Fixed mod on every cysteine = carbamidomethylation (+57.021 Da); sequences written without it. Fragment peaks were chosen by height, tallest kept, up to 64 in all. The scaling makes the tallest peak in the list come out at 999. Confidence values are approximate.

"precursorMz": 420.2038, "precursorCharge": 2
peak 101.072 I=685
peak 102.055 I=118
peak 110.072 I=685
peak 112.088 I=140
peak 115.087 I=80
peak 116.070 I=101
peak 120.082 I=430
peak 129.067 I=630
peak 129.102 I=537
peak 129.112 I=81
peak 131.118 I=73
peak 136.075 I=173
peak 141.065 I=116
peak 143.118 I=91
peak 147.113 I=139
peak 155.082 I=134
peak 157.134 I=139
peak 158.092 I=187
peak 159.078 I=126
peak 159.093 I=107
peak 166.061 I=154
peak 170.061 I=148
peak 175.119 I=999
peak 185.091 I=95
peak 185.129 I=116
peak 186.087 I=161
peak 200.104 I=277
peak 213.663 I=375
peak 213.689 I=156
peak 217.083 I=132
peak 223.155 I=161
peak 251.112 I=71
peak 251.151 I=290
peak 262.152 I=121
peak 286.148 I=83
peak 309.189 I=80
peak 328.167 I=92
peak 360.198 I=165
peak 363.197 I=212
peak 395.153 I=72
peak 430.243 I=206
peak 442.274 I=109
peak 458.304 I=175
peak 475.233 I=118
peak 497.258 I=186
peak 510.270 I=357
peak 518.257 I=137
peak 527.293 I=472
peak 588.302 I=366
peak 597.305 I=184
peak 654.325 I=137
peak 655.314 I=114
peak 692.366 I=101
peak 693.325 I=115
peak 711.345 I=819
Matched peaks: 175.119 y1 | 711.345 y7 | 101.072 a2 | 129.067 b2 | 120.082 F immonium | 510.270 y4 | 363.197 y3 | 158.092 a3 | 597.305 y5 | 186.087 b3 | 112.088 R-NH3 immonium | 654.325 y6 | 262.152 y2 | 693.325 y7-H2O
Likeliest peptide: GAGGSFTSR - high
Mods: none
Chemical formula: C34H54N12O13
Precursor mass error: -0.3 ppm
Residues the ladder does not order: G1-A2

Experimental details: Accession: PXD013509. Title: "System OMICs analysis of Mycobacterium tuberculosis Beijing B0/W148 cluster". Sample from Mycobacterium tuberculosis. Conditions of this sample: material: cells; medium: Middlebrook 7H9 with OADC; extract: whole-cell lysate, in-gel trypsin digest. Digest: trypsin. Measured on Q Exactive.